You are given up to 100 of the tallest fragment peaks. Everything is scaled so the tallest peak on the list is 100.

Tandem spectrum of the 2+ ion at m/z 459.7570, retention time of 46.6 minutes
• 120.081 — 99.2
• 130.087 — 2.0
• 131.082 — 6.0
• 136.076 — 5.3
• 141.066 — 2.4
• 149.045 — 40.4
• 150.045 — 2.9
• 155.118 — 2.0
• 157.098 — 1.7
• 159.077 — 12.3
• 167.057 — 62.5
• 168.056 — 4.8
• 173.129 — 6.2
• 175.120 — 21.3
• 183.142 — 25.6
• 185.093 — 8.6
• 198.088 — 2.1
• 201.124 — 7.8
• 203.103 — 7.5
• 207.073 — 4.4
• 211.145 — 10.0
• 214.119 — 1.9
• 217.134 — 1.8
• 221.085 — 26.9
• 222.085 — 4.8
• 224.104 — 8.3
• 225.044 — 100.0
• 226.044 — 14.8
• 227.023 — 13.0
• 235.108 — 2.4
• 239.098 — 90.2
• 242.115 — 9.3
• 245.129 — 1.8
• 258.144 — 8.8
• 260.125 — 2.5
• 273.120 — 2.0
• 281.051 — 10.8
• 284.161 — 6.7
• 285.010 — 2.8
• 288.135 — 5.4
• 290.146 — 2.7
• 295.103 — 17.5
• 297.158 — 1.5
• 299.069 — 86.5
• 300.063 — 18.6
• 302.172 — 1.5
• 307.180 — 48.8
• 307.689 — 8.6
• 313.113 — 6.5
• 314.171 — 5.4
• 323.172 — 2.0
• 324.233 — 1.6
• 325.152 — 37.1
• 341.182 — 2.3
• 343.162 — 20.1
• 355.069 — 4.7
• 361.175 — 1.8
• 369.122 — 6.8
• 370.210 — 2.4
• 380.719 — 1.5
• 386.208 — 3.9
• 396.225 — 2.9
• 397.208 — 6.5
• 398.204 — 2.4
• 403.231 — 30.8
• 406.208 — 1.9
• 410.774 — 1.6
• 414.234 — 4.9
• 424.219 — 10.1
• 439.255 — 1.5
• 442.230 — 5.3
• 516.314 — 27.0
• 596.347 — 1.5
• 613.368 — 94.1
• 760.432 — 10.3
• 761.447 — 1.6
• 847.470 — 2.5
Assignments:
y1 175.120
y2 290.146
y3 403.231
y4 516.314
y5 613.368
y6 760.432
y6²⁺ 380.719
y7 847.470
b2 159.077
y2-NH3 273.120
y3-NH3 386.208
y5-NH3 596.347
b2-H2O 141.066
b3-H2O 288.135
a2 131.082
PIID internal 439.255
imm F 120.081
Top hit: ASFPIIDR
Probability: 99%
Modifications: none
Error: +2.6 ppm
Share of listed intensity explained: 29%
Bonds covered: 7 of 7
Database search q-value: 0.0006
Protein match: UPF0173 metal-dependent hydrolase BruAb2_0628 (BruAb2_0628, Q577Z5)
Specificity: one end was not made by the enzyme

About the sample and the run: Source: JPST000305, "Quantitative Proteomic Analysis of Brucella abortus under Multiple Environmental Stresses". Taxonomy: Brucella abortus. Conditions of this sample: strain: 104-M; material: cells. Digest: trypsin. The experiment used Q Exactive as its mass spectrometer.